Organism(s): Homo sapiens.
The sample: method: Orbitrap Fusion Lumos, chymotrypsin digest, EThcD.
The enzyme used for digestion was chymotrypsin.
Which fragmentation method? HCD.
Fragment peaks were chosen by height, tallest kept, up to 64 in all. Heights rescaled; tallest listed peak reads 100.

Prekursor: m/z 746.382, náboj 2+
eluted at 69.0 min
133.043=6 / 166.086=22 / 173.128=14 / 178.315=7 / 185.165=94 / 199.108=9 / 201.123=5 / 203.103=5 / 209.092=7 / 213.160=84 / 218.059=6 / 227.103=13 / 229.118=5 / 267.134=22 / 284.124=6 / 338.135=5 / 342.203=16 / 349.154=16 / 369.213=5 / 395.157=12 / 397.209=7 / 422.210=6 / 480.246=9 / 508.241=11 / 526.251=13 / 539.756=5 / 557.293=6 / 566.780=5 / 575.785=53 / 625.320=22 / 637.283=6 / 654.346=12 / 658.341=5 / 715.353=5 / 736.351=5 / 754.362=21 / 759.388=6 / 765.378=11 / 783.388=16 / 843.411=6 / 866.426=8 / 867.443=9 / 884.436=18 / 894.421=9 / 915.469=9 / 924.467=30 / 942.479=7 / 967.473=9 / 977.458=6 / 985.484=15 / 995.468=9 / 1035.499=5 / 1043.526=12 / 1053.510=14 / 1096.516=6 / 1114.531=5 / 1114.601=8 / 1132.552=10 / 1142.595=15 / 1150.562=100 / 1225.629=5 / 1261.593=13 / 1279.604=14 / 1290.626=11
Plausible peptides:
- LVEPEGLEKETTF: 99%
Modified residues: none
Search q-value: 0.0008
Taxon: Homo sapiens
Neutral mass: 1490.749 Da
Residues the ladder does not order: L1-V2, K9-T11
Fragment annotation: 166.086 is y1, 185.165 is a2, 199.108 is internal EP-CO, 201.123 is internal VE-CO, 203.103 is internal TT, 209.092 is internal EP-H2O, 213.160 is b2, 227.103 is internal EP, 229.118 is internal VE, 267.134 is y2, 284.124 is internal PEG, 342.203 is b3, 397.209 is internal PEGL, 526.251 is internal PEGLE, 566.780 is y10-H2O++, 575.785 is y10++, 625.320 is b6, 654.346 is internal PEGLEK, 736.351 is y6-H2O, 754.362 is y6, 867.443 is b8, 924.467 is y8, 1035.499 is y9-H2O, 1053.510 is y9, 1132.552 is y10-H2O, 1150.562 is y10, 1225.629 is b11, 1261.593 is y11-H2O, 1279.604 is y11